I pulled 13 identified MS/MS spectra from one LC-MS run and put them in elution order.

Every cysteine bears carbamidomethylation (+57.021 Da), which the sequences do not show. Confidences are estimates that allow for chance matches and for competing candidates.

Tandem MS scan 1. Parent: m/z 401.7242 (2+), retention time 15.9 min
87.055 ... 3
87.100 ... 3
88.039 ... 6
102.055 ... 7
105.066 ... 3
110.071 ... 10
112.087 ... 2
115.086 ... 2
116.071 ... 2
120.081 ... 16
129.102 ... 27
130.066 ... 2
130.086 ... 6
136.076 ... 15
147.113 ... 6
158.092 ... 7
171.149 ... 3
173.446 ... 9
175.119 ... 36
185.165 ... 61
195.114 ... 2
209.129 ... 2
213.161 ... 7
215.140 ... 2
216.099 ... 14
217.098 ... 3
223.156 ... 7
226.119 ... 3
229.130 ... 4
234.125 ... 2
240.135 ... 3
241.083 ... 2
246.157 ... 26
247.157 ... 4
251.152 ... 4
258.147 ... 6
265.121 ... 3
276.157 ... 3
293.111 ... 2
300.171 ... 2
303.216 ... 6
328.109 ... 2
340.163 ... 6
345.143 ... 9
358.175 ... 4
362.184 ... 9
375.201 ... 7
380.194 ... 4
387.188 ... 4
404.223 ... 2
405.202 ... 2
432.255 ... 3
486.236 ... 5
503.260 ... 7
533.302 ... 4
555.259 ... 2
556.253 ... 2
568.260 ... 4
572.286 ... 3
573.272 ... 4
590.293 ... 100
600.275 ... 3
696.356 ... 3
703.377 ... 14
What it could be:
#1 VISQEAR [very high]
Share of listed intensity explained: 58%; Precursor neutral mass: 801.434 Da; Order taken from the database: none
Fragment assignments:
ion	m/z
imm E	102.06
imm R-NH3	112.09
y1-NH3+	158.09
y1+	175.12
a2+	185.17
b2+	213.16
internal-SQ	216.10
y2-NH3+	229.13
y2+	246.16
internal-SQE	345.14
y3-NH3+	358.18
y3+	375.20
y4-NH3+	486.24
y4+	503.26
y5-H2O+	572.29
y5+	590.29
y6+	703.38

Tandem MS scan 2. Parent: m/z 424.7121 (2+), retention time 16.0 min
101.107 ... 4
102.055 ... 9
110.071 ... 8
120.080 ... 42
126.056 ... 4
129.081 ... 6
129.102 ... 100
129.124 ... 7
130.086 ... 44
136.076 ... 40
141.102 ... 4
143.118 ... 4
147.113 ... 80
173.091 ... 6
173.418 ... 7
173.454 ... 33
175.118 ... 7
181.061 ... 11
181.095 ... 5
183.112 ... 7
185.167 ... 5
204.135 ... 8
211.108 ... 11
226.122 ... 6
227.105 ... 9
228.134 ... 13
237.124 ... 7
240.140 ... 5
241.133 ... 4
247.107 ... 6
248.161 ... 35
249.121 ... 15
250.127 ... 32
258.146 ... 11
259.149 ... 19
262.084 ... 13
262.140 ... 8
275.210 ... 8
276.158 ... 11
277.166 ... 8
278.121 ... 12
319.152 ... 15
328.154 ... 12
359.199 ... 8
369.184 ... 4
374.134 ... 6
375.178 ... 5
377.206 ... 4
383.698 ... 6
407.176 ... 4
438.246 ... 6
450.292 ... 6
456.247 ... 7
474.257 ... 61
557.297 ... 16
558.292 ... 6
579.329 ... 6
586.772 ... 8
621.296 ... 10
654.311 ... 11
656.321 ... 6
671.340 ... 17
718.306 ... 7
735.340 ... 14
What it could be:
#1 INM(ox)PETK [very high]
Share of listed intensity explained: 49%; Precursor neutral mass: 847.410 Da; Order taken from the database: none
Fragment assignments:
ion	m/z
imm K	101.11
imm E	102.06
y1-H2O+	129.10
y1-NH3+	130.09
y1+	147.11
b2-NH3+	211.11
b2+	228.13
y2+	248.16
internal-PET	328.15
y3-H2O+	359.20
y3+	377.21
y4-H2O+	456.25
y4+	474.26
y5-CH4SO+	557.30
y5+	621.30
y6-CH4SO+	671.34
y6-NH3+	718.31
y6+	735.34

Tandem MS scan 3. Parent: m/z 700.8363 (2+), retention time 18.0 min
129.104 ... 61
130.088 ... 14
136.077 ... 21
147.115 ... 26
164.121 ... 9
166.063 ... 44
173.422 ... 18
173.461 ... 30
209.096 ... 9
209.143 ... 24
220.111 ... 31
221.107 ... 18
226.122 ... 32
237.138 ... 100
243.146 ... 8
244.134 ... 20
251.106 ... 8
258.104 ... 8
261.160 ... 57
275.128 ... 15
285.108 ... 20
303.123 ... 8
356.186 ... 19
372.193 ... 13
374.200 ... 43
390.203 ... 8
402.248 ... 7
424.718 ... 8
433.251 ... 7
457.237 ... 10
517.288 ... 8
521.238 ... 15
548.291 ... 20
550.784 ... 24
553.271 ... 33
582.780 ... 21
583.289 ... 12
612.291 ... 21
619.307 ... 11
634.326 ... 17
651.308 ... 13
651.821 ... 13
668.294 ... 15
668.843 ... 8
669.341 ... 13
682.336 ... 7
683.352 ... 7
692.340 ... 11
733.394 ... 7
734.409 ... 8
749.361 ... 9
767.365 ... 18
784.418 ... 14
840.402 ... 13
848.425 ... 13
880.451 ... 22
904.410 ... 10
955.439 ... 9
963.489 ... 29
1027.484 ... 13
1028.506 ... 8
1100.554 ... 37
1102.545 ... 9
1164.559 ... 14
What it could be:
#1 VHHM(ox)IVDYENK [very high]
Share of listed intensity explained: 68%; Precursor neutral mass: 1399.658 Da; Order taken from the database: none
Fragment assignments:
ion	m/z
y1-H2O+	129.10
y1-NH3+	130.09
imm Y	136.08
y1+	147.12
a2+	209.14
b2+	237.14
y2-NH3+	244.13
y2+	261.16
internal-HH	275.13
internal-HM(ox)	285.11
b3-H2O+	356.19
y3-H2O+	372.19
b3+	374.20
y3+	390.20
b7++	424.72
b4-CH4SO+	457.24
b4+	521.24
y9-CH4SO++	550.78
y4+	553.27
y9++	582.78
y10-CH4SO++	619.31
b5+	634.33
y10++	651.31
y5+	668.29
parent-CH4SO++	668.84
parent-CH4SO++ 13C	669.34
parent-NH3++	692.34
b6+	733.39
y6-H2O+	749.36
y6+	767.37
b7-CH4SO+	784.42
b7+	848.43
y7+	880.45
y8-CH4SO+	963.49
y8+	1027.48
y9-CH4SO+	1100.55
y9+	1164.56

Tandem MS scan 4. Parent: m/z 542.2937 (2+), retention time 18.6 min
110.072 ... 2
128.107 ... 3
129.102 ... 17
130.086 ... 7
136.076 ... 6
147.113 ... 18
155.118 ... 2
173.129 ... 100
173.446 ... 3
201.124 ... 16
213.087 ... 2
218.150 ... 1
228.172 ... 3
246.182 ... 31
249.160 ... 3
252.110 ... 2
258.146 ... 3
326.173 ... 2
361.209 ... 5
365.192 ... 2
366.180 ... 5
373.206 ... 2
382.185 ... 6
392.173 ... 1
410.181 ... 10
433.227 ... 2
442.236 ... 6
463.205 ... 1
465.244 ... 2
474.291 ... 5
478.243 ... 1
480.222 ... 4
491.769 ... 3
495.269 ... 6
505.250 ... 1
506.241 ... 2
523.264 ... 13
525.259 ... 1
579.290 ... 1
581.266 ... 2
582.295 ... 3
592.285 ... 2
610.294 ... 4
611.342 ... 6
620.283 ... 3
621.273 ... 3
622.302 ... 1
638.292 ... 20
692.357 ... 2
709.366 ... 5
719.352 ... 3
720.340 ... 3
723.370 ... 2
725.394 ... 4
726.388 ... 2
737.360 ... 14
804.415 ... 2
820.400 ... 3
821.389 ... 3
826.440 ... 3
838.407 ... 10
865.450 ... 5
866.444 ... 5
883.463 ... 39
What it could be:
#1 TVGTNHIDVK [very high]
Share of listed intensity explained: 73%; Precursor neutral mass: 1082.573 Da; Order taken from the database: none
Fragment assignments:
ion	m/z
imm H	110.07
y1-H2O+	129.10
y1-NH3+	130.09
y1+	147.11
a2+	173.13
b2+	201.12
y2-H2O+	228.17
y2+	246.18
internal-NH	252.11
b3+	258.15
y3+	361.21
internal-NHI	365.19
internal-HID	366.18
internal-GTNH	410.18
y8-H2O++	433.23
y8++	442.24
internal-HIDV	465.24
y4+	474.29
internal-NHID	480.22
y9++	491.77
b6-H2O+	592.29
b6+	610.29
y5+	611.34
b7+	723.37
y6+	725.39
b8-H2O+	820.40
b8-NH3+	821.39
y7+	826.44
b8+	838.41
y8-H2O+	865.45
y8-NH3+	866.44
y8+	883.46

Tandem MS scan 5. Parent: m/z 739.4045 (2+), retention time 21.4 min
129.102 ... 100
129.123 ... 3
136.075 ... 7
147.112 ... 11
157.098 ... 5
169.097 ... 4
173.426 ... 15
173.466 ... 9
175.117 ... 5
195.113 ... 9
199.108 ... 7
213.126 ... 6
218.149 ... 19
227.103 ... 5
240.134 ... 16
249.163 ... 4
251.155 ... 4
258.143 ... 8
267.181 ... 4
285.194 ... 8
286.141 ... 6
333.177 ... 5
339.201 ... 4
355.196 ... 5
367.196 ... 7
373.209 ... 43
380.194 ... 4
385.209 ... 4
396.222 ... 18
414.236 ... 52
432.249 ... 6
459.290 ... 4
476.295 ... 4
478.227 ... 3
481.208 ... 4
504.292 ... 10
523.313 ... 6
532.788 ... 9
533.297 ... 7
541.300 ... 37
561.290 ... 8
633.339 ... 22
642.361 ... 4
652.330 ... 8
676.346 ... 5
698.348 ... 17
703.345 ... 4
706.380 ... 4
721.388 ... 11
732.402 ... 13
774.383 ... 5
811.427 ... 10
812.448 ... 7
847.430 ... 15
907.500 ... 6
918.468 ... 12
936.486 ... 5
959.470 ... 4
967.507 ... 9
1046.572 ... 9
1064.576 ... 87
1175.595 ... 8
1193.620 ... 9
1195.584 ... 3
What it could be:
#1 GVKEPGVLHEVDAK [very high]
Share of listed intensity explained: 62%; Precursor neutral mass: 1476.794 Da; Order taken from the database: G1-V2, G6-V7
Fragment assignments:
ion	m/z
a2+	129.10
y1+	147.11
b2+	157.10
internal-EP-CO	199.11
y2+	218.15
internal-EP	227.10
internal-KE-H2O	240.13
internal-KE	258.14
b3-H2O+	267.18
b3+	285.19
internal-VDA	286.14
y3+	333.18
internal-KEP	355.20
internal-LHE	380.19
b4-H2O+	396.22
b4+	414.24
y4+	432.25
internal-HEVD	481.21
internal-PGVLH	504.29
y10++	532.79
y5+	561.29
internal-PGVLHE	633.34
y6+	698.35
y7+	811.43
y9+	967.51
b10+	1046.57
y10+	1064.58
y11-H2O+	1175.60
y11+	1193.62

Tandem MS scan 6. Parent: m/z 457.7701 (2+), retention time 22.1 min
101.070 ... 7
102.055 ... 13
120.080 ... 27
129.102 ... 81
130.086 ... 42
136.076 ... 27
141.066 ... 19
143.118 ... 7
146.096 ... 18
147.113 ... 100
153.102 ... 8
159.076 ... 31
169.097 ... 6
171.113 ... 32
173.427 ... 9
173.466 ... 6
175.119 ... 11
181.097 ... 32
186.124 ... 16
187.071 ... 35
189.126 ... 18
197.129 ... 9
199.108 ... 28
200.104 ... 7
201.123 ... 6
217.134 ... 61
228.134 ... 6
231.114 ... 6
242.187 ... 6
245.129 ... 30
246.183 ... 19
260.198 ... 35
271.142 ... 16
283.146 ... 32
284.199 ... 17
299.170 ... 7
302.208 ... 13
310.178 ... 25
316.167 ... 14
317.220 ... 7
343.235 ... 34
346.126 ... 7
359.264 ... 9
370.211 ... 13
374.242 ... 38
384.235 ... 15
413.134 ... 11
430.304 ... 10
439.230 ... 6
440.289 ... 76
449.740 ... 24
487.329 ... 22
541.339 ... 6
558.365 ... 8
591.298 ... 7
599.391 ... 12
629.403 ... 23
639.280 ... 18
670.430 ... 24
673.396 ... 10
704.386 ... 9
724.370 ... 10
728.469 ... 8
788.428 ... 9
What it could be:
#1 GEVAQAIVK [very high]
Share of listed intensity explained: 34%; Precursor neutral mass: 913.526 Da; Order taken from the database: G1-E2
Fragment assignments:
ion	m/z
imm Q	101.07
imm E	102.06
y1-H2O+	129.10
y1-NH3+	130.09
y1+	147.11
a2+	159.08
b2+	187.07
y2+	246.18
internal-AQA	271.14
internal-AIV	284.20
internal-VAQ	299.17
y3+	359.26
internal-VAQA	370.21
y4+	430.30
y5-NH3+	541.34
y5+	558.37
y6+	629.40
y7+	728.47

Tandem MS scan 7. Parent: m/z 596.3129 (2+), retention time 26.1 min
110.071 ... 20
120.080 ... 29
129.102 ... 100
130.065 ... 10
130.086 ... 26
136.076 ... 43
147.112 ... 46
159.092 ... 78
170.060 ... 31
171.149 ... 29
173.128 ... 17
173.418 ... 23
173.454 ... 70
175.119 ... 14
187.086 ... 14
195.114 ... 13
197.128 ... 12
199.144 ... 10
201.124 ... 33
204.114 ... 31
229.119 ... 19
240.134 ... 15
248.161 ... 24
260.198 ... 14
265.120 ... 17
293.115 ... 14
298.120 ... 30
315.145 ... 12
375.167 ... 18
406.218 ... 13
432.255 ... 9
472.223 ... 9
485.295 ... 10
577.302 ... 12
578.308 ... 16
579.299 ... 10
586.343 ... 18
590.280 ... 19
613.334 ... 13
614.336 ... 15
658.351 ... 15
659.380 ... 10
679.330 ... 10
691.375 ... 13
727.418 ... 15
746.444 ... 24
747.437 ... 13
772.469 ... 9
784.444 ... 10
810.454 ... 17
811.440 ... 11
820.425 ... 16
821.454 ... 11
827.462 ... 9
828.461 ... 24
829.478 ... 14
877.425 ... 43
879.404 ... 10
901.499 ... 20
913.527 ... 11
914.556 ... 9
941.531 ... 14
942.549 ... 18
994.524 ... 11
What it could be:
#1 KENPYNWLK [high]
Share of listed intensity explained: 26%; Precursor neutral mass: 1190.611 Da; Order taken from the database: K1-N3, P4-W7
Fragment assignments:
ion	m/z
y1-H2O+	129.10
y1-NH3+	130.09
imm Y	136.08
y1+	147.11
imm W	159.09
b2-H2O+	240.13
y2+	260.20
y6+	820.43

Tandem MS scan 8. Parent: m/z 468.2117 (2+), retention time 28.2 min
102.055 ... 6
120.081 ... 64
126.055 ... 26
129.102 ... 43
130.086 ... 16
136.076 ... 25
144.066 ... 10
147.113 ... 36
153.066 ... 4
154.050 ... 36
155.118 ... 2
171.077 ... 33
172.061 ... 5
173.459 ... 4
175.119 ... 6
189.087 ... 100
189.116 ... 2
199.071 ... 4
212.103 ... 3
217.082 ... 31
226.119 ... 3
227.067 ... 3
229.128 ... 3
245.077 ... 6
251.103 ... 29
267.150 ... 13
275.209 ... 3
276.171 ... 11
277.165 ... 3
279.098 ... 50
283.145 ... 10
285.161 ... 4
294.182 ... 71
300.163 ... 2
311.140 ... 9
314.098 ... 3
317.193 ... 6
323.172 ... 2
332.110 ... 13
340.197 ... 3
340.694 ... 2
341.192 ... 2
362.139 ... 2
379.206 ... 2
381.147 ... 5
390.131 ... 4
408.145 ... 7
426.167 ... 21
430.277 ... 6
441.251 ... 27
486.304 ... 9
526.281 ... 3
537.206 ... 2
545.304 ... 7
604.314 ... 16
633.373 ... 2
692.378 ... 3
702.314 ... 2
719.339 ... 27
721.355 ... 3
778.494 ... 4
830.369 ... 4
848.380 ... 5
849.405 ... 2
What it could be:
#1 SEDYFFK [very high]
Share of listed intensity explained: 72%; Precursor neutral mass: 934.409 Da; Order taken from the database: none
Fragment assignments:
ion	m/z
imm E	102.06
imm F	120.08
y1-H2O+	129.10
y1-NH3+	130.09
imm Y	136.08
y1+	147.11
a2+	189.09
b2-H2O+	199.07
b2+	217.08
internal-ED-H2O	227.07
internal-ED	245.08
internal-DY-CO	251.10
y2-H2O+	276.17
internal-DY	279.10
internal-YF-CO	283.15
y2+	294.18
internal-YF	311.14
b3-H2O+	314.10
b3+	332.11
internal-DYF	426.17
y3+	441.25
y4+	604.31
y5-NH3+	702.31
y5+	719.34
y6-H2O+	830.37
y6+	848.38

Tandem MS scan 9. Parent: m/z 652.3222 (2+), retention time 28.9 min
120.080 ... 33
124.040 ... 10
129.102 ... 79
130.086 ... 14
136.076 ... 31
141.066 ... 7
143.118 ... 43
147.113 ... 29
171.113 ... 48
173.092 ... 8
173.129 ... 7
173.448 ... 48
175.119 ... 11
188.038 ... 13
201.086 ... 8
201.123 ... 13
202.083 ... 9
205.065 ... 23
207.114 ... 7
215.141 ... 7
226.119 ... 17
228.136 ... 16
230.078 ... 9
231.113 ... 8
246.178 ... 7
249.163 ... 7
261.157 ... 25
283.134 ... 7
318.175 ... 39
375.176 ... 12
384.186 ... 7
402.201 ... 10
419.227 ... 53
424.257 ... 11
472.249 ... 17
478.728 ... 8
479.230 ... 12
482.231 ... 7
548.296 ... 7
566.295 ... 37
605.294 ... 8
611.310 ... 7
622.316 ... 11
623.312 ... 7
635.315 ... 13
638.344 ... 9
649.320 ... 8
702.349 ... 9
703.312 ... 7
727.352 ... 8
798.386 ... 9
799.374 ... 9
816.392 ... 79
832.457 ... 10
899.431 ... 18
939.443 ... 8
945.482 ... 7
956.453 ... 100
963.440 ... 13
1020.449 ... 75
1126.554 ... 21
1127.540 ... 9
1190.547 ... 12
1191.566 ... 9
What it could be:
#1 LGIGM(ox)YSFTGNK [very high]
Share of listed intensity explained: 68%; Precursor neutral mass: 1302.630 Da; Order taken from the database: Y6-S7
Fragment assignments:
ion	m/z
imm F	120.08
y1-H2O+	129.10
y1-NH3+	130.09
imm Y	136.08
a2+	143.12
y1+	147.11
b2+	171.11
internal-GM(ox)	205.07
internal-GIG	228.14
y2+	261.16
y3+	318.18
y4-NH3+	402.20
y4+	419.23
b5-CH4SO+	424.26
y5+	566.30
y6-H2O+	635.32
y7-H2O+	798.39
y7-NH3+	799.37
y7+	816.39
y8-CH4SO+	899.43
y9-CH4SO+	956.45
y8+	963.44
y9+	1020.45
y11-CH4SO+	1126.55
y11+	1190.55

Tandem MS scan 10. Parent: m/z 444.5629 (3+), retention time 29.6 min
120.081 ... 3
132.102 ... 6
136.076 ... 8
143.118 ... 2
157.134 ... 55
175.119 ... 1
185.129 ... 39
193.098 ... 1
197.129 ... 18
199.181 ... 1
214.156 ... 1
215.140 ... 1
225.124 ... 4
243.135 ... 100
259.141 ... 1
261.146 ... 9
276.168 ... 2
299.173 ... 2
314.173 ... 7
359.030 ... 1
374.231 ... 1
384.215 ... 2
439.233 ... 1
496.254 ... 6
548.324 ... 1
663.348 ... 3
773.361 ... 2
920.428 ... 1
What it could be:
#1 AVQIFGGYGYTR [high]
Share of listed intensity explained: 11%; Precursor neutral mass: 1330.667 Da; Order taken from the database: A1-Q3, G6-Y8
Fragment assignments:
ion	m/z
imm F	120.08
imm Y	136.08
a2+	143.12
y1+	175.12
y2-NH3+	259.14
y2+	276.17
b3+	299.17
y3+	439.23
y4+	496.25
y7+	773.36
y8+	920.43

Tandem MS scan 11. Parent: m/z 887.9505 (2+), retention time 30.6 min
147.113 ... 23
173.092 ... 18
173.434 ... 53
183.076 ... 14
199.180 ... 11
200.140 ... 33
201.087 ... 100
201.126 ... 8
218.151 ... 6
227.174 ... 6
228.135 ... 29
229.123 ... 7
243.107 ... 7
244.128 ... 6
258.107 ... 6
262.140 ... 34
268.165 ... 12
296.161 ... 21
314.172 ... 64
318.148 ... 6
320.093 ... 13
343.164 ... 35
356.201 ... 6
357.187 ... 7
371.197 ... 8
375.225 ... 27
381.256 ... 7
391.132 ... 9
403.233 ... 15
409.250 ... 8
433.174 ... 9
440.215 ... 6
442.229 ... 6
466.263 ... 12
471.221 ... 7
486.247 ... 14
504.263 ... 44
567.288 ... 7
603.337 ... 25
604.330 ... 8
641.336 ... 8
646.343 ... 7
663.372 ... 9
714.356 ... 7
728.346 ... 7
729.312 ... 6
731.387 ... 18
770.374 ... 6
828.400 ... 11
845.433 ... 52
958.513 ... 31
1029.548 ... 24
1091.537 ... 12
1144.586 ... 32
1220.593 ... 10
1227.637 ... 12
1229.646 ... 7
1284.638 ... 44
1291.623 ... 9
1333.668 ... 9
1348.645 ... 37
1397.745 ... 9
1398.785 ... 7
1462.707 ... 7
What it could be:
#1 EALLGM(ox)DALNQVEIDK [very high]
Share of listed intensity explained: 71%; Precursor neutral mass: 1773.886 Da; Order taken from the database: E1-A2
Fragment assignments:
ion	m/z
y1+	147.11
a2+	173.09
b2-H2O+	183.08
internal-LL-CO	199.18
internal-LN-CO	200.14
b2+	201.09
internal-LL	227.17
internal-LN	228.14
internal-NQ	243.11
y2-H2O+	244.13
y2+	262.14
b3-H2O+	296.16
b3+	314.17
internal-LGM(ox)	318.15
internal-GM(ox)D	320.09
y3+	375.23
b4-H2O+	409.25
internal-LGM(ox)D	433.17
b5-H2O+	466.26
internal-NQVE	471.22
y4-H2O+	486.25
y4+	504.26
y5+	603.34
y6-NH3+	714.36
y6+	731.39
y7-NH3+	828.40
y7+	845.43
y8+	958.51
y9+	1029.55
y10+	1144.59
y12-CH4SO+	1284.64
y11+	1291.62
y12+	1348.65

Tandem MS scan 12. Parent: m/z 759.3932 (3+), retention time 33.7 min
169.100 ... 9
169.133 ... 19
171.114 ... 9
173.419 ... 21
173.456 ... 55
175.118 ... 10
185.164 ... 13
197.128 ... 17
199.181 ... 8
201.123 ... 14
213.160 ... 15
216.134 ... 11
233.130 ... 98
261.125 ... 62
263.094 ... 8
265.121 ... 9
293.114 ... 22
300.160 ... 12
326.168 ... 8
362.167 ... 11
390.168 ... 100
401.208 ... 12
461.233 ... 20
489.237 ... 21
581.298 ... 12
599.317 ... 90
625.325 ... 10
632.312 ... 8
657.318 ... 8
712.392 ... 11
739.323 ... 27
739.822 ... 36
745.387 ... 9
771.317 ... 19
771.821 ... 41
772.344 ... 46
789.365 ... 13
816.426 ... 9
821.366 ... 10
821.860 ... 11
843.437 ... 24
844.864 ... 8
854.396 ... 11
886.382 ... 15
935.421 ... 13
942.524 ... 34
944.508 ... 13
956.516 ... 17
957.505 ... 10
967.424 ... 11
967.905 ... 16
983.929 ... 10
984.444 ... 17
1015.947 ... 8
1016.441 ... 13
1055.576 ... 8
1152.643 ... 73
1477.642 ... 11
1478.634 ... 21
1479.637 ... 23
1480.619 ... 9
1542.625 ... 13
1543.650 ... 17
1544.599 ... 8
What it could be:
#1 M(ox)LETGVDFSKPVIAFSIYSR [high]
Share of listed intensity explained: 33%; Precursor neutral mass: 2275.158 Da; Order taken from the database: M1-L2, T4-K10, A14-F15, S16-S19
Fragment assignments:
ion	m/z
y1+	175.12
b2-CH4SO+	197.13
a2+	233.13
b2+	261.13
b3-CH4SO+	326.17
internal-VDF	362.17
b3+	390.17
y5+	625.33
y7+	843.44
y8+	956.52
y9+	1055.58
y10+	1152.64

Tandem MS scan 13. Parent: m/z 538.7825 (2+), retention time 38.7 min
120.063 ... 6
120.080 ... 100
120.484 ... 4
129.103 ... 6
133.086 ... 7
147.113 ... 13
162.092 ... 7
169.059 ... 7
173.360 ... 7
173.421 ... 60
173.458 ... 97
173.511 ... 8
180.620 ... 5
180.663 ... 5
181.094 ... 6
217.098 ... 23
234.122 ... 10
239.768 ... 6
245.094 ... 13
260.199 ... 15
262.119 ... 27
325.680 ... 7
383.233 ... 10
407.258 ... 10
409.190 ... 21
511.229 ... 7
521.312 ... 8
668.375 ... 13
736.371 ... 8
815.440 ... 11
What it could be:
#1 FNFFNFLK [very high]
Share of listed intensity explained: 47%; Precursor neutral mass: 1075.550 Da; Order taken from the database: F1-N2
Fragment assignments:
ion	m/z
imm F	120.08
y1-H2O+	129.10
y1+	147.11
a2+	234.12
b2-NH3+	245.09
y2+	260.20
b2+	262.12
y3+	407.26
b3+	409.19
y4+	521.31
y5+	668.38
y6+	815.44

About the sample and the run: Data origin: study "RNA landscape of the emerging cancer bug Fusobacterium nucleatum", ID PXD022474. The biological material was derived from Fusobacterium nucleatum subsp. nucleatum ATCC 23726. Proteins alkylated, acetone precipitated and trypsin digested; peptides desalted and analysed by nano LC-MS/MS on an Orbitrap Fusion with PicoView ion source. Conditions of this sample: strain: ATCC 23726. Digestion protease: trypsin. Mass spectrometer: Orbitrap Fusion. Fragmentation method: HCD.